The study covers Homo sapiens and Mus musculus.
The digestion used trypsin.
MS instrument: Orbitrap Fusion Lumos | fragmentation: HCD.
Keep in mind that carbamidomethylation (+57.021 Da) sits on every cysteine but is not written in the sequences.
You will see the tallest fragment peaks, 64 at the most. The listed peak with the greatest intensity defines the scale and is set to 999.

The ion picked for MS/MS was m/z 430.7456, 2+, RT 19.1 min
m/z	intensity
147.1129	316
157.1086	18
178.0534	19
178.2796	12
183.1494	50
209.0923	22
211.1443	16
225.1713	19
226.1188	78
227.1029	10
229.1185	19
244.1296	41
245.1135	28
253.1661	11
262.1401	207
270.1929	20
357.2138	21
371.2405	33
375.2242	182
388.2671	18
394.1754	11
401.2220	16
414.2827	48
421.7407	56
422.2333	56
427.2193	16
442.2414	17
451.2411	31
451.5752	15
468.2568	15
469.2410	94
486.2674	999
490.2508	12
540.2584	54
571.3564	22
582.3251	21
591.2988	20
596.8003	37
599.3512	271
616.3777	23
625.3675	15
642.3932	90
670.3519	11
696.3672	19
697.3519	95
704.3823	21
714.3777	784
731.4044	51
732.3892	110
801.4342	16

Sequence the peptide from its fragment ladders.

The precursor at m/z 430.7456 with charge 2+ has a neutral mass of 859.477 Da.

y series, reading in from the C-terminus, initial value water plus a proton (19.018):
y1 147.1129: +128.0951 = K
y2 262.1401: +115.0272 = D
y3 375.2242: +113.0841 = L/I
y4 490.2508: +115.0266 = D
y5 591.2988: +101.0480 = T
y6 704.3823: +113.0835 = L/I
From the final y ion to the whole peptide (MH+): 156.10 = R

b ladder from the N-terminus, baseline proton = 1.007:
b2 270.1929: +269.1856 = a gap that fits L/I + R (order open)
b3 371.2405: +101.0476 = T
b4 486.2674: +115.0269 = D
b5 599.3512: +113.0838 = L/I
b6 714.3777: +115.0265 = D
Last b -> MH+ - H2O (whole peptide): 128.10 = K

Peptide: RLTDLDK | calculated mass: 859.476 Da. Caveat: nothing in these steps tells L from I.

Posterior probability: 99%
Fragment annotation: 486.2674 is b4, 714.3777 is b6, 147.1129 is y1, 599.3512 is b5, 262.1401 is y2, 375.2242 is y3, 697.3519 is b6-NH3, 469.2410 is b4-NH3, 421.7407 is parent-H2O^2, 422.2333 is parent-NH3^2, 244.1296 is y2-H2O, 371.2405 is b3, 245.1135 is y2-NH3, 571.3564 is a5, 582.3251 is b5-NH3, 704.3823 is y6, 357.2138 is y3-H2O, 270.1929 is b2, 591.2988 is y5, 696.3672 is b6-H2O, 229.1185 is DL internal, 468.2568 is b4-H2O, 490.2508 is y4, 253.1661 is b2-NH3